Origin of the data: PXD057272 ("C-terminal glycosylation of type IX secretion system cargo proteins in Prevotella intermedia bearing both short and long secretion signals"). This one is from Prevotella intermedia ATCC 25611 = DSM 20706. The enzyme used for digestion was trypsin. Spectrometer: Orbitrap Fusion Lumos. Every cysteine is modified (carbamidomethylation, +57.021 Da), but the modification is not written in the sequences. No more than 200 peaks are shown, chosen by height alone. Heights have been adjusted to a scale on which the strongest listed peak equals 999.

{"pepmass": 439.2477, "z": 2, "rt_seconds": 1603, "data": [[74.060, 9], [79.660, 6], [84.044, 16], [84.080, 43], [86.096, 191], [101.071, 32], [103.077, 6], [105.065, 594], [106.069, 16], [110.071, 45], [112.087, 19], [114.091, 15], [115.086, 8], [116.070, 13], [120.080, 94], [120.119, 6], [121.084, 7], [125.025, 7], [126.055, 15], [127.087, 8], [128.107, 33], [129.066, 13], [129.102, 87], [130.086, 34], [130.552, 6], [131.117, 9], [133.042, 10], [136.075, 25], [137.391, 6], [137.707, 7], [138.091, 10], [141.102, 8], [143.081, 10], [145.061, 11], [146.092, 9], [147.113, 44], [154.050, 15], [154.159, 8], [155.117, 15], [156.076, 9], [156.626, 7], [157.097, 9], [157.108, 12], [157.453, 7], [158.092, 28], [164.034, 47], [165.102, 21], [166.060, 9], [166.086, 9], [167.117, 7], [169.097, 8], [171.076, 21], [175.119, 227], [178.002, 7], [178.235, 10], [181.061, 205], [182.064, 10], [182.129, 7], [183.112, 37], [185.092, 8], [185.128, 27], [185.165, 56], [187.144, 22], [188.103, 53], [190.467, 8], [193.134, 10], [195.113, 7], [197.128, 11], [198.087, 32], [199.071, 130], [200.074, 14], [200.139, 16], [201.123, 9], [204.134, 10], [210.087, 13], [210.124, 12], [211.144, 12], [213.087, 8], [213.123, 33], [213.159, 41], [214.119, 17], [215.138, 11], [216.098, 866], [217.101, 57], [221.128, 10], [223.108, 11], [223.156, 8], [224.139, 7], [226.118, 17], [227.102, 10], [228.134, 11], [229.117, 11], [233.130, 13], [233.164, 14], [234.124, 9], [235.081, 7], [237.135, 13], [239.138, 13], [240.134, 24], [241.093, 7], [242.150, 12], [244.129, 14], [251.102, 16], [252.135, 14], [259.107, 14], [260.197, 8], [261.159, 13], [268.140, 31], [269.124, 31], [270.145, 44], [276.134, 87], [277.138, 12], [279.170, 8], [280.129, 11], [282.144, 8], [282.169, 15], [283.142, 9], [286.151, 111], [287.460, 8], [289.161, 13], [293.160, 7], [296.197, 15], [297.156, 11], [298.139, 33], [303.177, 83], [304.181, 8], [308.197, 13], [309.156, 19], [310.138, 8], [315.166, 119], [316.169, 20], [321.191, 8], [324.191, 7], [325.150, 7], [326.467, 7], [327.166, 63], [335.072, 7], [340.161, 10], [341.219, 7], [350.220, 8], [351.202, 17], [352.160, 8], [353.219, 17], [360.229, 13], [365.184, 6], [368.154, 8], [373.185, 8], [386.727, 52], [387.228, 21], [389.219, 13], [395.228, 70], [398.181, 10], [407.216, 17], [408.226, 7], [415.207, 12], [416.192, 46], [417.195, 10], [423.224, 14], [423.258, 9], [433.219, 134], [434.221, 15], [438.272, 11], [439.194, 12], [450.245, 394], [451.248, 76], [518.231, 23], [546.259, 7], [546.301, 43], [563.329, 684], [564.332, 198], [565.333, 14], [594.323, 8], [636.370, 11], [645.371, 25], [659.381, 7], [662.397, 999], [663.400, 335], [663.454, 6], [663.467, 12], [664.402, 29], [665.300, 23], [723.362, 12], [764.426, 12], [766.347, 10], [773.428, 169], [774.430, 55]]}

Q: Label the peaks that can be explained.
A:
175.119 → y1
303.177 → y2
450.245 → y3
563.329 → y4
282.169 → y4++
662.397 → y5
216.098 → b2
315.166 → b3
157.108 → y1-H2O
158.092 → y1-NH3
286.151 → y2-NH3
433.219 → y3-NH3
546.301 → y4-NH3
645.371 → y5-NH3
773.428 → y6-NH3
198.087 → b2-H2O
199.071 → b2-NH3
297.156 → b3-H2O
298.139 → b3-NH3
188.103 → a2
185.165 → VI-CO internal
200.139 → QV-CO internal
213.159 → VI internal
228.134 → QV internal
233.164 → IF-CO internal
261.159 → IF internal
276.134 → FQ internal
341.219 → QVI internal
360.229 → VIF internal
389.219 → IFQ internal
84.044 → imm(Q-NH3)
86.096 → imm(L/I)
101.071 → imm(Q)
112.087 → imm(R-NH3)
120.080 → imm(F)
121.084 → imm(F) iso1
200.074 → b2-NH3 iso1
217.101 → b2 iso1
277.138 → FQ internal iso1
304.181 → y2 iso1
316.169 → b3 iso1
434.221 → y3-NH3 iso1
451.248 → y3 iso1
564.332 → y4 iso1
565.333 → y4 iso2
663.400 → y5 iso1
664.402 → y5 iso2
774.430 → y6-NH3 iso1

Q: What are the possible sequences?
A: {"SQVIFQR": "99%"}

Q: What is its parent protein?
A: UDP-3-O-acylglucosamine N-acyltransferase (lpxD, A0A2A6EGN5), residues 318 to 324.

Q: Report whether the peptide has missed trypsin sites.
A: Zero missed sites.

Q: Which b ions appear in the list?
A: b2 and b3.